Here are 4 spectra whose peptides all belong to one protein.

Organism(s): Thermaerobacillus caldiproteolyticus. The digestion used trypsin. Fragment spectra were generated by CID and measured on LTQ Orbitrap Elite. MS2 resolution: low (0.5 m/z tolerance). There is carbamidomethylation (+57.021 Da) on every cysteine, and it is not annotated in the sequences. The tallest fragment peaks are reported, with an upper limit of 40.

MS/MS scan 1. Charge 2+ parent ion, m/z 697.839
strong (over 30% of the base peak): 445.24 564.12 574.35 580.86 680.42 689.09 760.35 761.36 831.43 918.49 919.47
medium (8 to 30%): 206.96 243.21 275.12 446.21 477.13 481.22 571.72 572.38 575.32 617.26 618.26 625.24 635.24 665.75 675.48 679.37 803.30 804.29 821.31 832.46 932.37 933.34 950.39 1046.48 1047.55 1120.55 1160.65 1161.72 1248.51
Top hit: SFNQSAWEGLQK (99%)
Ion assignments:
760.35	y6
918.49	y8
831.43	y7
580.86	y10²⁺
445.24	y4
574.35	y5
689.09	p-H2O²⁺
919.47	y8 iso1
761.36	y6 iso1
564.12	b5
617.26	b6-H2O
832.46	y7 iso1
1160.65	y10
1046.48	y9
933.34	b8-NH3
575.32	y5 iso1
950.39	b8
635.24	b6
446.21	y4 iso1
932.37	b8-H2O
1248.51	b11
477.13	b4
571.72	y10-H2O²⁺
803.30	b7-H2O
821.31	b7
1047.55	y9 iso1
275.12	y2
1120.55	b10
206.96	a2
1161.72	y10 iso1

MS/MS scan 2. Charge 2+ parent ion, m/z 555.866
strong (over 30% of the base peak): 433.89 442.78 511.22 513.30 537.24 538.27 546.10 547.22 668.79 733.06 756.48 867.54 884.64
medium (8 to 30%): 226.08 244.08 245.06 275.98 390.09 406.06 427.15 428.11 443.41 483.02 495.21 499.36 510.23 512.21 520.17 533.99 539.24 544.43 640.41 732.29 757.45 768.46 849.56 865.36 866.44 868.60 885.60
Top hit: IIKGEVKVPK (99%)
Ion assignments:
442.78	y8²⁺
756.48	y7
867.54	b8
884.64	y8
244.08	y2
757.45	y7 iso1
849.56	b8-H2O
868.60	b8 iso1
885.60	y8 iso1
226.08	y2-H2O
768.46	b7
499.36	y9²⁺
483.02	b9²⁺
640.41	b6

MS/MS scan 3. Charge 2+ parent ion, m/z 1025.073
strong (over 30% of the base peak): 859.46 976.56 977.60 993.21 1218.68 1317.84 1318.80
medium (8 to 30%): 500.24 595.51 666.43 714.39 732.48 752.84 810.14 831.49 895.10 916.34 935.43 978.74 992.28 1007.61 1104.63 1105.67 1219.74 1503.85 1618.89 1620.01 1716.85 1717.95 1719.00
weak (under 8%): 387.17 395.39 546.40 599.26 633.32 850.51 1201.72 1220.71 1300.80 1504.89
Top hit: FAIVDSVVNKPNVASITFK (99%)
Ion assignments:
976.56	y9
1317.84	y12
859.46	y16²⁺
977.60	y9 iso1
1218.68	y11
1318.80	y12 iso1
1219.74	y11 iso1
1104.63	y10
752.84	y14²⁺
1105.67	y10 iso1
666.43	y6
1618.89	y15
1717.95	y16
810.14	y15²⁺
1620.01	y15 iso1
1503.85	y14
714.39	b7-H2O
831.49	b8
916.34	y17²⁺
732.48	b7
1719.00	y16 iso1
595.51	y5
395.39	y3
1300.80	y12-NH3
850.51	y16-H2O²⁺
1504.89	y14 iso1
546.40	b5
1201.72	y11-NH3
633.32	b6

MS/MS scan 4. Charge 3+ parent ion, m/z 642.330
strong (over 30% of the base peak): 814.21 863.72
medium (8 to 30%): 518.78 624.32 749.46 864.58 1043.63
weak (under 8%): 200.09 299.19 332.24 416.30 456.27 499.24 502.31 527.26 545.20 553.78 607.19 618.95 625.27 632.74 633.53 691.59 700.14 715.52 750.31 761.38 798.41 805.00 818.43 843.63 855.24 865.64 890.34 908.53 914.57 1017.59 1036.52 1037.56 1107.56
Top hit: AKVEVQYAGAFDQADKGK (99%)
Ion assignments:
863.72	y16²⁺
814.21	y15²⁺
749.46	y14²⁺
518.78	y10²⁺
527.26	b5
761.38	y7
1036.52	y10
299.19	b3
908.53	y8
1017.59	b10
805.00	y15-H2O²⁺
332.24	y3
1107.56	y11
818.43	b7
200.09	b2

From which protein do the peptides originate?
Basic membrane protein A (HNR31_003371, A0A7V9Z9M9).

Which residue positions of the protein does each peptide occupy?
SFNQSAWEGLQK (51-62), FAIVDSVVNKPNVASITFK (125-143), AKVEVQYAGAFDQADKGK (193-210), IIKGEVKVPK (339-348).

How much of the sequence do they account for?
Residue count: 59 covered of 361 total (16%).